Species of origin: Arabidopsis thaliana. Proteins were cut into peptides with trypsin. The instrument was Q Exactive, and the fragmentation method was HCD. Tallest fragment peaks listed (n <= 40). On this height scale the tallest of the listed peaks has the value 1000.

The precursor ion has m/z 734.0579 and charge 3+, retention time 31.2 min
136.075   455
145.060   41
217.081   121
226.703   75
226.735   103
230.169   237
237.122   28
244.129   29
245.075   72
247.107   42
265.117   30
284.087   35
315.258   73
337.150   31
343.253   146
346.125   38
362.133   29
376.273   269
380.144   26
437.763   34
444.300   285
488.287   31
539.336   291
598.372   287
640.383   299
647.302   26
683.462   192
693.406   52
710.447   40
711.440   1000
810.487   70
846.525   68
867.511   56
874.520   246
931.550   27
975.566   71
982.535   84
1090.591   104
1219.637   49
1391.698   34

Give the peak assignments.
y1 +K[+229.1629] = 376.273; y2 +Y = 539.336; y3 +T = 640.383; y5 +VA = 810.487; y6 +G = 867.511; b1 +[+229.1629]-I = 343.253; b2 +T = 444.300; b4 +PG = 598.372; b6 +LY = 874.520; b7 +T = 975.566; b8 +D = 1090.591; b9 +E = 1219.637; y4-H2O = 693.406; a1 = 315.258; a6 = 846.525; TD internal = 217.081; YT-CO internal = 237.122; DE internal = 245.075; YT-H2O internal = 247.107; YT internal = 265.117; TDE internal = 346.125; YTD-H2O internal = 362.133; YTD internal = 380.144; PGLYTD internal = 647.302; immonium Y = 136.075; cleaved tag = 230.169

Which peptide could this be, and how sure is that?
[+229.1629]-ITPGLYTDENGVATYK[+229.1629]
Chance of being right: 0.90
Lower-ranked matches: nothing close

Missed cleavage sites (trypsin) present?
No missed cleavages.

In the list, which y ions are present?
y1, y2, y3, y5 and y6.

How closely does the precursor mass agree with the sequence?
Compared with the calculated m/z (734.0682), the error amounts to -14.1 ppm.